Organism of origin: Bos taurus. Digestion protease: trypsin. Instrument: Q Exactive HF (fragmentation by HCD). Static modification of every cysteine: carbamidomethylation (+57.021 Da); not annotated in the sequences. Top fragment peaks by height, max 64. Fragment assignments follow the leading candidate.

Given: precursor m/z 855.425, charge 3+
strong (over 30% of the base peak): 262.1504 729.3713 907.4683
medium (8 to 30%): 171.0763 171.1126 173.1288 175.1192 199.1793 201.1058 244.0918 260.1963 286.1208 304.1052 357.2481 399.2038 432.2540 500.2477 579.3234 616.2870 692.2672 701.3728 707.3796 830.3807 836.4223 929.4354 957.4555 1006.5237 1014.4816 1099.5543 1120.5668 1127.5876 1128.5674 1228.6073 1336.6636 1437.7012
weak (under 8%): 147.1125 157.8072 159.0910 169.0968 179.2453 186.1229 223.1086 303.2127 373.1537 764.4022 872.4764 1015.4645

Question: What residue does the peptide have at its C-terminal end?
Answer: R, that is, arginine.

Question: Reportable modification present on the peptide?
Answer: No, none to report.

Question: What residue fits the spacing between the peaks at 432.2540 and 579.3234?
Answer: Gap 147.0694: phenylalanine (F), residue mass 147.0684.

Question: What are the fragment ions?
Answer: 175.1192 (y1 +R); 262.1504 (y2 +S); 432.2540 (y4 +GI); 579.3234 (y5 +F); 707.3796 (y6 +Q); 836.4223 (y7 +E); 907.4683 (y8 +A); 1006.5237 (y9 +V); 1120.5668 (y10 +N); 1336.6636 (y12 +SE); 1437.7012 (y13 +T); 616.2870 (b5); 729.3713 (b6 +I); 957.4555 (b8 +PM); 1014.4816 (b9 +G); 1127.5876 (b10 +I); 1228.6073 (b11 +T); 929.4354 (b17(2+)); 701.3728 (a6); 171.1126 (internal-GI); 244.0918 (internal-EN); 286.1208 (internal-PMG); 399.2038 (internal-IPMG)

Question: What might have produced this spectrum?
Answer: {"ARDCLIPMGITSENVAEQFGISR": 0.99}

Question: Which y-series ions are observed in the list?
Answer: y1, y2, y4, y5, y6, y7, y8, y9, y10, y12 and y13.

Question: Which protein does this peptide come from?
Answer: Acetyl-CoA acyltransferase 1 (ACAA1, Q3ZC41), residues 174 to 196.

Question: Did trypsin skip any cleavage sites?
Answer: Yes: after R2 (1 in all).